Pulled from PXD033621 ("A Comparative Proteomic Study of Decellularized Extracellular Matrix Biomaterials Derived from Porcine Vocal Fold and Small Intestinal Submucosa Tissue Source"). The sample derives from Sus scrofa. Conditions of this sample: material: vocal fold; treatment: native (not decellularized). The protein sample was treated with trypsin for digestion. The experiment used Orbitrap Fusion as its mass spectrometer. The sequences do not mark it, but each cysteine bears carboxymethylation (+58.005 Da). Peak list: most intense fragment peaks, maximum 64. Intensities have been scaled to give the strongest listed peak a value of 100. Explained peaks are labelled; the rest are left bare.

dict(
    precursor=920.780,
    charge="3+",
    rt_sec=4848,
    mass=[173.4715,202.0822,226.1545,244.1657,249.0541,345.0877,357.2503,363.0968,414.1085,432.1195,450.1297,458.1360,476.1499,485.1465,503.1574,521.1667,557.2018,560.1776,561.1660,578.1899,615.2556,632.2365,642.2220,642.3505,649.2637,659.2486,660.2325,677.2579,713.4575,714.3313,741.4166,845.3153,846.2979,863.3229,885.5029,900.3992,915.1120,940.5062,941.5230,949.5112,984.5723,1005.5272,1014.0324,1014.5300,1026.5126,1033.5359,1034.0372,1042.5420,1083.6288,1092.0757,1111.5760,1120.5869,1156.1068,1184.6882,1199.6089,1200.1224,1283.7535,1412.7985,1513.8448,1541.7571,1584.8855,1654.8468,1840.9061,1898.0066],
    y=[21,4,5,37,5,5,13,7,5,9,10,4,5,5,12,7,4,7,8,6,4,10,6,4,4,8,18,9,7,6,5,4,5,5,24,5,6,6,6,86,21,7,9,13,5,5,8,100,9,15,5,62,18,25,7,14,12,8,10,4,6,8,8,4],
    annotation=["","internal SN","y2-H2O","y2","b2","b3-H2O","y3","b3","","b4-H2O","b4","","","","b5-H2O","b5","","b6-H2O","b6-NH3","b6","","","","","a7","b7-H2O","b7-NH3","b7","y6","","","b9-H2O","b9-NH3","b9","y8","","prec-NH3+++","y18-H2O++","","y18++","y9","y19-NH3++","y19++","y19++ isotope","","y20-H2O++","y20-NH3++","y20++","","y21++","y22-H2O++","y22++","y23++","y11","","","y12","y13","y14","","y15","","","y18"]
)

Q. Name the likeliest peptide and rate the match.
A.
#1 CSNSAGVGEPSEATEVTVVGDKLDIPK (prob. 99%)

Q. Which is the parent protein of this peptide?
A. Myomesin-1 (MYOM1, A0A480KXA1), residues 682 to 708; number of other genes with the same peptide: 4.

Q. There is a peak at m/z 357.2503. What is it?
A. The signal at m/z 357.2503 corresponds to y3, namely the last 3 residues (IPK), charge 1+.

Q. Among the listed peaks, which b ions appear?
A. b2, b3, b4, b5, b6, b7 and b9.

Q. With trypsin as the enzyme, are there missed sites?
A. Missed cleavages: 1; C-terminal to K22.